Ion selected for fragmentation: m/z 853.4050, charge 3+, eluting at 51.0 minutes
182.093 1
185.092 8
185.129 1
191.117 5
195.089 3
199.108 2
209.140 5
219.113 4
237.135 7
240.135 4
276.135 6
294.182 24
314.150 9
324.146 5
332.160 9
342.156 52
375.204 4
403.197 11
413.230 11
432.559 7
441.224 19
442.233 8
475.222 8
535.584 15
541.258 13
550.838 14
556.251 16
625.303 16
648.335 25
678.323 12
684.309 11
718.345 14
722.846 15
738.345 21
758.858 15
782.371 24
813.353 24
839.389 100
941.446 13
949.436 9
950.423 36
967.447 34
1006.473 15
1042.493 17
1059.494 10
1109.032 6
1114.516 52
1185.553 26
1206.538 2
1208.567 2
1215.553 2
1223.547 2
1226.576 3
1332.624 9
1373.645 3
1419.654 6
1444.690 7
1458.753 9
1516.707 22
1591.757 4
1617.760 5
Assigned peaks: internal PS at 185.092; internal FA-CO at 191.117; internal GH at 195.089; internal TP at 199.108; internal HV-CO at 209.140; internal FA at 219.113; internal HV at 237.135; internal FQ at 276.135; y2 at 294.182; internal PSF-H2O at 314.150; b3-H2O at 324.146; internal PSF at 332.160; b3 at 342.156; internal PSFA at 403.197; a4 at 413.230; b4 at 441.224; y9-H2O 2+ at 475.222; b5 at 556.251; b12-H2O 2+ at 678.323; b6 at 684.309; b13 2+ at 722.846; y14 2+ at 758.858; y7 at 782.371; b7 at 813.353; y8 at 839.389; b8 at 941.446; y9-H2O at 949.436; y9-NH3 at 950.423; y9 at 967.447; b9 at 1042.493; y19 2+ at 1059.494; y20 2+ at 1109.032; y10 at 1114.516; y11 at 1185.553; b22 2+ at 1206.538; b11-H2O at 1208.567; b11 at 1226.576; y12 at 1332.624; b12 at 1373.645; y13 at 1419.654; b13 at 1444.690; y14 at 1516.707; b14 at 1591.757; y15 at 1617.760
Possible peptides: {"FGHVDQEKTPSFAFQGGSNTEFK": 0.99}
PTMs: none | Molecular formula: C115H164N30O37 | Precursor error: +2.3 ppm | Bond coverage: 16 of 22 | Protein: E3 SUMO-protein ligase RanBP2 (Ranbp2, Q9ERU9) | Taxon: Mus musculus | Residues the ladder does not order: F1-H3, G17-E21

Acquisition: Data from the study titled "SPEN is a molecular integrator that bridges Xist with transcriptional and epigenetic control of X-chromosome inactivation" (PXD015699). Taxon: Mus musculus. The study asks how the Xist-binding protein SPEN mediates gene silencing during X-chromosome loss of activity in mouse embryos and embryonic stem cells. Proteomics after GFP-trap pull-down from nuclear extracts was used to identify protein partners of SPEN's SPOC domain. Sample details: material: nuclear extract; extract: GFP-trap immunoprecipitate. The peptides come from proteins digested with trypsin. MS/MS on Q Exactive HF-X, fragmentation by HCD.